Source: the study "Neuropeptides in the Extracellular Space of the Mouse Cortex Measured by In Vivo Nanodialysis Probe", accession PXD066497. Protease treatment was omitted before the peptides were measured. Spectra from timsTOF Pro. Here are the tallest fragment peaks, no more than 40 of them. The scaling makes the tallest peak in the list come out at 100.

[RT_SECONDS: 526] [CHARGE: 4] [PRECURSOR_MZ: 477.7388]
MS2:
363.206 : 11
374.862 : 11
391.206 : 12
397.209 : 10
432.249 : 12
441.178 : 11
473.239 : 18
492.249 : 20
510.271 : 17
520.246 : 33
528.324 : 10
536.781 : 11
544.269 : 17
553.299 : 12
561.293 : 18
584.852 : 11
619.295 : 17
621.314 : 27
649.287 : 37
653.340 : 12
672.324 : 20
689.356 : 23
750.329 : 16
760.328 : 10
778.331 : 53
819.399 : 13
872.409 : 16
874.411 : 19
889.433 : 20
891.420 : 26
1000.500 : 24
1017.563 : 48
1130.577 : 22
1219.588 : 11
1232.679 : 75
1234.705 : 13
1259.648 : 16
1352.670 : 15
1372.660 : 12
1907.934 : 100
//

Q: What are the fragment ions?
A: 363.206 a3, 391.206 b3, 432.249 y3, 473.239 prec-H2O^4, 520.246 b4, 536.781 b9-H2O^2, 544.269 y4-NH3, 561.293 y4, 621.314 y10-H2O^2, 649.287 b5, 672.324 y5-NH3, 689.356 y5, 760.328 b6-H2O, 778.331 b6, 872.409 y7-NH3, 889.433 y7, 891.420 b7, 1000.500 y8-NH3, 1219.588 b10, 1259.648 y10, 1907.934 prec

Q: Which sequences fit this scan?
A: SRFEEEIKAEQEERK (0.99)

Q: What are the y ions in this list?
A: y3, y4, y5, y7 and y10.

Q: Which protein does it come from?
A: EF-hand domain-containing protein D2 (Efhd2, Q9D8Y0), residues 205 to 219.